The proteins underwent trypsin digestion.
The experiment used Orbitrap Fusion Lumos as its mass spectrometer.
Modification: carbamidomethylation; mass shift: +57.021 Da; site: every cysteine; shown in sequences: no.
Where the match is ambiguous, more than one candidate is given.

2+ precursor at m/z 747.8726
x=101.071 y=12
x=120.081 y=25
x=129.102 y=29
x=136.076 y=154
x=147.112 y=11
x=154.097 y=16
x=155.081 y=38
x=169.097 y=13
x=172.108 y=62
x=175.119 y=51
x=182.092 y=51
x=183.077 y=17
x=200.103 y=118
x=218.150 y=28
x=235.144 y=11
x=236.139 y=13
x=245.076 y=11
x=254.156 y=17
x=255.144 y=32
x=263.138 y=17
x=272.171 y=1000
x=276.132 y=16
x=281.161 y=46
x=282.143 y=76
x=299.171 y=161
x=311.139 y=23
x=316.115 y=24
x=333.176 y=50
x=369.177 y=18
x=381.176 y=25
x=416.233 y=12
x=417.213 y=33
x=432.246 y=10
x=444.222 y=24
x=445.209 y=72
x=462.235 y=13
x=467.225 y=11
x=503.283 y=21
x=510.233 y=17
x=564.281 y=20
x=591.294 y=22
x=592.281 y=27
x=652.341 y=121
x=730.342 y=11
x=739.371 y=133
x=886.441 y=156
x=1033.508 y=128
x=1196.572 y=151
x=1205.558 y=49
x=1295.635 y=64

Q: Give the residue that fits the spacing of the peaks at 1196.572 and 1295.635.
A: They sit 99.063 apart, and that matches valine (V) (residue mass 99.068).

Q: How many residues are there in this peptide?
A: The peptide is 13 residues long.

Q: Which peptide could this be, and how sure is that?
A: QAVYFFSPAPDPR (prob. 99%)

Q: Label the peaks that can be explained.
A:
- 101.07: a(1)
- 120.08: imm. F
- 136.08: imm. Y
- 169.10: int PA
- 172.11: a(2)
- 175.12: y(1)
- 182.09: b(2)-H2O
- 183.08: b(2)-NH3
- 200.10: b(2)
- 235.14: int VY-CO
- 255.14: y(2)-NH3
- 263.14: int VY
- 272.17: y(2)
- 281.16: b(3)-H2O
- 282.14: b(3)-NH3
- 299.17: b(3)
- 311.14: int YF
- 381.18: int PAPD
- 444.22: b(4)-H2O
- 445.21: b(4)-NH3
- 462.24: b(4)
- 467.23: y(4)-NH3
- 591.29: b(5)-H2O
- 592.28: b(5)-NH3
- 652.34: y(6)
- 739.37: y(7)
- 886.44: y(8)
- 1033.51: y(9)
- 1196.57: y(10)
- 1205.56: b(11)-H2O
- 1295.64: y(11)

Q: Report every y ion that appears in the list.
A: y1, y2, y6, y7, y8, y9, y10 and y11.

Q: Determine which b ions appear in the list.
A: b2, b3 and b4.

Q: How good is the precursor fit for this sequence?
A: Using the theoretical m/z of 747.8724, one obtains an error of +0.2 ppm.

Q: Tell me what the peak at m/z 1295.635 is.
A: m/z 1295.635 is due to y(11), that is, the last 11 residues (VYFFSPAPDPR), charge 1+.